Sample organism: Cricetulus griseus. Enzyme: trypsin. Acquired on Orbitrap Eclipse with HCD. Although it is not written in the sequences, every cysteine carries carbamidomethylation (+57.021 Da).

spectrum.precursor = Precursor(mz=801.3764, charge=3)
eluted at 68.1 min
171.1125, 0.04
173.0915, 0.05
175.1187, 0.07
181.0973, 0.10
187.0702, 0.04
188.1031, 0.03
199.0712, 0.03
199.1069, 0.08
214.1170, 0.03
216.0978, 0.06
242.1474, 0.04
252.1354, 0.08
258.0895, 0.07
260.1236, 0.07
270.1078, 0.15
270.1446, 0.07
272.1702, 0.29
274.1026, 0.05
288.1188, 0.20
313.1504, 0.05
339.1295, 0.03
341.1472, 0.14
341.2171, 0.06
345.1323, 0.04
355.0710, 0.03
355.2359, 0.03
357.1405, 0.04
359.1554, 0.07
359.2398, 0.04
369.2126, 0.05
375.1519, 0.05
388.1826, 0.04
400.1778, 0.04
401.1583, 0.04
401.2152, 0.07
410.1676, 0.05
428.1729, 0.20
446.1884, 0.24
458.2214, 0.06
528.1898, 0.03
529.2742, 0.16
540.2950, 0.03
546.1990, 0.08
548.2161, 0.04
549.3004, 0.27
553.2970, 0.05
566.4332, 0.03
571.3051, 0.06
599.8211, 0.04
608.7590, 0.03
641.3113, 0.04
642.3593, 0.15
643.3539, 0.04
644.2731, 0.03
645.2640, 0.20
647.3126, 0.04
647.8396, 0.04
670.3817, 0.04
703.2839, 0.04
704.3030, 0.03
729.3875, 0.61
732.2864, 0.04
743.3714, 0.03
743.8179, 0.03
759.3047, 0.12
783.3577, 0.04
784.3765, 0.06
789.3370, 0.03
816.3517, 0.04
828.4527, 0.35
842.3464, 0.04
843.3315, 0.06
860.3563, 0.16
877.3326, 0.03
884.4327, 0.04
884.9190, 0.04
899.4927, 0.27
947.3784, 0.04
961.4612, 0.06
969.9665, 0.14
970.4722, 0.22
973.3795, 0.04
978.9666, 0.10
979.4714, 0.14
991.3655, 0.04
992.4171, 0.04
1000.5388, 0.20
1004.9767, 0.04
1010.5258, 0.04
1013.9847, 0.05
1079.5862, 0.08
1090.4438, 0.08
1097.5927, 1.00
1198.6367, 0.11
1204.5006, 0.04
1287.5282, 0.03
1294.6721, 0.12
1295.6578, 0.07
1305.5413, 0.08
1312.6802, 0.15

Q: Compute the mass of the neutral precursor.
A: Neutral mass: 2401.107 Da; formula: (m/z − 1.00728) × 3.

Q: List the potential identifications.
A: ADTASPCSSNVNTPTAVSLQEPR
Probability correct: 99%
Could also be: nothing close

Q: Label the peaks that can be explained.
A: 171.1125 int AV; 173.0915 int TA; 175.1187 y_1+; 181.0973 int TP-H2O; 187.0702 b_2+; 188.1031 int NT-CO; 199.1069 int TP; 214.1170 int NV; 216.0978 int NT; 242.1474 int LQ; 252.1354 int PTA-H2O; 258.0895 int PC; 260.1236 a_3+; 270.1078 b_3-H2O+; 270.1446 int PTA; 272.1702 y_2+; 288.1188 b_3+; 313.1504 int NTP; 341.1472 b_4-H2O+; 359.1554 b_4+; 369.2126 int PTAV; 375.1519 int DTAS; 388.1826 int SSNV; 401.2152 y_3+; 428.1729 b_5-H2O+; 446.1884 b_5+; 458.2214 int SLQE; 529.2742 y_4+; 540.2950 y_10-H2O++; 546.1990 int PCSSN; 549.3004 y_10++; 599.8211 y_11++; 642.3593 y_5+; 645.2640 int PCSSNV; 647.8396 y_12-H2O++; 729.3875 y_6+; 828.4527 y_7+; 877.3326 b_9+; 899.4927 y_8+; 969.9665 y_18-H2O++; 970.4722 y_18-NH3++; 973.3795 b_10-H2O+; 978.9666 y_18++; 979.4714 y_18++ isotope; 991.3655 b_10+; 1000.5388 y_9+; 1013.9847 y_19-NH3++; 1079.5862 y_10-H2O+; 1090.4438 b_11+; 1097.5927 y_10+; 1198.6367 y_11+; 1204.5006 b_12+; 1287.5282 b_13-H2O+; 1294.6721 y_12-H2O+; 1295.6578 y_12-NH3+; 1305.5413 b_13+; 1312.6802 y_12+

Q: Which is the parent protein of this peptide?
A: La-related protein 4 isoform X2 (Larp4, A0A9J7JC52), residues 591 to 613.

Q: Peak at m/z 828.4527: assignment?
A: m/z 828.4527: y_7+, the last 7 residues (VSLQEPR), charge 1+.

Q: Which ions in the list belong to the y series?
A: y1, y2, y3, y4, y5, y6, y7, y8, y9, y10, y11, y12 and y18.